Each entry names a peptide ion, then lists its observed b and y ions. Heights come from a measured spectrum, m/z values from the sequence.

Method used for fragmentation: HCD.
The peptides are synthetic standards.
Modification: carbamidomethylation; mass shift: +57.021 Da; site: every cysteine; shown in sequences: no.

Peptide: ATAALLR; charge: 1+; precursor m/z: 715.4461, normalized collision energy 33
<peaks>
mass:173.092 ab:3 ion:b2+
mass:175.119 ab:100 ion:y1+
mass:244.129 ab:22 ion:b3+
mass:288.203 ab:10 ion:y2+
mass:315.166 ab:88 ion:b4+
mass:428.250 ab:60 ion:b5+
mass:472.324 ab:6 ion:y4+
mass:541.334 ab:11 ion:b6+
</peaks>

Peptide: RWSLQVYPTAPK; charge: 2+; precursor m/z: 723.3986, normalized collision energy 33
<peaks>
mass:147.113 ab:13 ion:y1+
mass:244.166 ab:100 ion:y2+
mass:315.203 ab:17 ion:y3+
mass:385.719 ab:6 ion:b6++
mass:416.250 ab:2 ion:y4+
mass:430.220 ab:1 ion:b3+
mass:467.251 ab:5 ion:b7++
mass:513.303 ab:22 ion:y5+
mass:515.777 ab:1 ion:b8++
mass:543.304 ab:3 ion:b4+
mass:566.301 ab:1 ion:b9++
mass:671.362 ab:12 ion:b5+
mass:676.366 ab:6 ion:y6+
mass:770.431 ab:33 ion:b6+
mass:933.494 ab:43 ion:b7+
mass:1103.609 ab:7 ion:y10+
mass:1131.595 ab:13 ion:b9+
mass:1202.632 ab:37 ion:b10+
</peaks>

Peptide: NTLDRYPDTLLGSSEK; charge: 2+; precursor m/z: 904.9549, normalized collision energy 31
<peaks>
mass:147.113 ab:66 ion:y1+
mass:216.098 ab:11 ion:b2+
mass:276.155 ab:27 ion:y2+
mass:363.187 ab:45 ion:y3+
mass:450.219 ab:32 ion:y4+
mass:507.241 ab:100 ion:y5+
mass:538.754 ab:23 ion:b9++
mass:595.296 ab:25 ion:b10++
mass:600.310 ab:34 ion:b5+
mass:620.325 ab:61 ion:y6+
mass:683.354 ab:70 ion:y12++
mass:733.409 ab:16 ion:y7+
mass:740.868 ab:11 ion:y13++
mass:763.373 ab:39 ion:b6+
mass:797.410 ab:18 ion:y14++
mass:834.457 ab:61 ion:y8+
mass:847.933 ab:14 ion:y15++
mass:975.453 ab:100 ion:b8+
mass:1046.536 ab:30 ion:y10+
mass:1076.501 ab:43 ion:b9+
mass:1189.585 ab:77 ion:b10+
mass:1302.669 ab:75 ion:b11+
mass:1359.690 ab:34 ion:b12+
mass:1446.722 ab:20 ion:b13+
mass:1533.754 ab:14 ion:b14+
mass:1662.797 ab:25 ion:b15+
</peaks>

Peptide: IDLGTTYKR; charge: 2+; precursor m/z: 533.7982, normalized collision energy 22
<peaks>
mass:175.119 ab:4 ion:y1+
mass:229.118 ab:15 ion:b2+
mass:303.214 ab:1 ion:y2+
mass:342.202 ab:4 ion:b3+
mass:363.201 ab:3 ion:y6++
mass:399.224 ab:1 ion:b4+
mass:419.743 ab:100 ion:y7++
mass:466.277 ab:2 ion:y3+
mass:477.256 ab:24 ion:y8++
mass:567.325 ab:5 ion:y4+
mass:668.373 ab:5 ion:y5+
mass:725.394 ab:17 ion:y6+
mass:838.478 ab:10 ion:y7+
mass:953.505 ab:5 ion:y8+
</peaks>

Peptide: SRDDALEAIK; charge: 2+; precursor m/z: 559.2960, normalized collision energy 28
<peaks>
mass:147.113 ab:48 ion:y1+
mass:244.140 ab:1 ion:b2+
mass:260.197 ab:22 ion:y2+
mass:329.661 ab:2 ion:b6++
mass:331.234 ab:17 ion:y3+
mass:359.167 ab:2 ion:b3+
mass:394.183 ab:15 ion:b7++
mass:429.701 ab:14 ion:b8++
mass:460.277 ab:4 ion:y4+
mass:474.194 ab:12 ion:b4+
mass:545.231 ab:7 ion:b5+
mass:644.398 ab:7 ion:y6+
mass:658.315 ab:14 ion:b6+
mass:787.358 ab:54 ion:b7+
mass:858.395 ab:100 ion:b8+
mass:874.452 ab:8 ion:y8+
mass:971.479 ab:59 ion:b9+
</peaks>